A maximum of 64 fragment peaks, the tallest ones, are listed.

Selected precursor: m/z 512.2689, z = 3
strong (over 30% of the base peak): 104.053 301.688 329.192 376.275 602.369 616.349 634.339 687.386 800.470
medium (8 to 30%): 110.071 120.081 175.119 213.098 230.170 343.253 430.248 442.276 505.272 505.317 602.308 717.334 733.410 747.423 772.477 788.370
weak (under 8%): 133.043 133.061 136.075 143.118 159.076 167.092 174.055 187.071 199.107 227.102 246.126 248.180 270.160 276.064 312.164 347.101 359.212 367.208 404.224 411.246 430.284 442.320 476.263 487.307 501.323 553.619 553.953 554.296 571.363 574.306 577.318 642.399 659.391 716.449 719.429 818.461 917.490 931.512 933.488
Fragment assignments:
634.34  b4
329.19  y3
230.17  whole tag
747.42  b5
602.31  y5
175.12  y1
717.33  y6
442.28  y4
120.08  immonium F
788.37  y7
430.25  b2
312.16  y3-NH3
577.32  b3
133.04  immonium C(cam)
719.43  a5
359.21  b1
818.46  b6
347.10  internal ADC[Carbamidomethyl]
933.49  b7
Possible identities:
#1 [TMT6plex]-EAFGLADC[Carbamidomethyl]LPGR, 99%
Modifications: a TMT 6/10/11-plex tag on the N-terminus and carbamidomethylation on C8; Theoretical neutral mass: 1533.7813 Da; Precursor error: +2.4 ppm; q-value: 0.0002; Protein: Glutamyl-tRNA reductase (hemA, A0A6P1ZJA1); Protein positions: 21-32; Precursor neutral mass: 1533.785 Da; Stretches of unproven order: P10-G11
Further peaks fit a co-eluting peptide: [TMT6plex]-LSADAIMPEK[TMT6plex], 3+, precursor 511.63. Ions: y1 376.28, b2 430.28, b3 501.32, y2 505.32, y3 602.37, b4 616.35, b5 687.39, y4 733.41, b6 800.47, b7 931.51

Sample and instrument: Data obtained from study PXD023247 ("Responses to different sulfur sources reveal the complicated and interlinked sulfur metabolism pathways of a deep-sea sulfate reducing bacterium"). The sample material stems from Oceanidesulfovibrio marinus. Recorded for this sample: run type: fraction series; strain: CS1; material: cells. The sample was digested using trypsin. Which instrument and fragmentation? Q Exactive Plus and HCD.